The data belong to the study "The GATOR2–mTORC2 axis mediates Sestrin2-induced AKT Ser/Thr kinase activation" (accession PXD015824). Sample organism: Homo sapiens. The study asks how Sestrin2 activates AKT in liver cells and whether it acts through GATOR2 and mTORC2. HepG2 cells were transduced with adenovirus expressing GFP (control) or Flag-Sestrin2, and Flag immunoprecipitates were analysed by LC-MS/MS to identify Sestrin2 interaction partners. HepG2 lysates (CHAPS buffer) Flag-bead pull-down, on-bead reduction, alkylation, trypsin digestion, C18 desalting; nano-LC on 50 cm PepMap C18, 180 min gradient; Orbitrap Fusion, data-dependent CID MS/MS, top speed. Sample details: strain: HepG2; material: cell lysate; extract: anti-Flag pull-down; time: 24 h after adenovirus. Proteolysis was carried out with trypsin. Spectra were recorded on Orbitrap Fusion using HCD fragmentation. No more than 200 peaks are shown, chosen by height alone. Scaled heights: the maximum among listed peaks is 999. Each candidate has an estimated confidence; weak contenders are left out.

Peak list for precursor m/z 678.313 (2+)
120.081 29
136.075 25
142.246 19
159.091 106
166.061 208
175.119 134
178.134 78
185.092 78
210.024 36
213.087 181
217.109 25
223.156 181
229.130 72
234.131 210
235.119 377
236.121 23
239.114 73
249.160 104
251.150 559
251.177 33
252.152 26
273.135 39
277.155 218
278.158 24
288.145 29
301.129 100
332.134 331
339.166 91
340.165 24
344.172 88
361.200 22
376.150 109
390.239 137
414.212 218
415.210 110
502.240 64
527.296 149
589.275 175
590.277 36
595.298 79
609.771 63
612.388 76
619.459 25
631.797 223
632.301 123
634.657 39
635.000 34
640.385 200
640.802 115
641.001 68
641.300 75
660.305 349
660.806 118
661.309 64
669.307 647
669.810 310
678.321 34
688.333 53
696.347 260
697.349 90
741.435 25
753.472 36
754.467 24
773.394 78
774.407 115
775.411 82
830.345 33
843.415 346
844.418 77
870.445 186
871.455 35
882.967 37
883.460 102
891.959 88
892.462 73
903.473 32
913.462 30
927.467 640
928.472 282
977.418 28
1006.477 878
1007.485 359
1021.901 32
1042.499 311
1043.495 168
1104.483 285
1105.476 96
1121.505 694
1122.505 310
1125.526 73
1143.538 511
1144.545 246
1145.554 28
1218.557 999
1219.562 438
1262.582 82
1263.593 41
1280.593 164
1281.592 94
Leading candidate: HPDYFTSFWR 99%
PTMs: none
Calculated monoisotopic mass: 1354.6095 Da
Matched intensity: 47%
Observed mass: 1354.611 Da
Residues whose order the peaks leave open: S7-F8
Explained peaks: y9 1218.557 | y7 1006.477 | y8 1121.505 | parent-18^2 669.307 | y9+i 1219.562 | b2 235.119 | y7+i 1007.485 | y6 843.415 | b3-18 332.134 | y8+i 1122.505 | parent-18^2+i 669.810 | y8-17 1104.483 | y5 696.347 | int. PD 213.087 | y1 175.119 | int. PDY 376.150 | imm. W 159.091 | y5+i 697.349 | y2-17 344.172 | y4 595.298 | int. PD-28 185.092 | y6+i 844.418 | b7-18 830.345 | imm. F 120.081 | b8-18 977.418 | imm. Y 136.075 | b2-18 217.109 | y5-17^2 340.165 | b2+i 236.121 | y2 361.200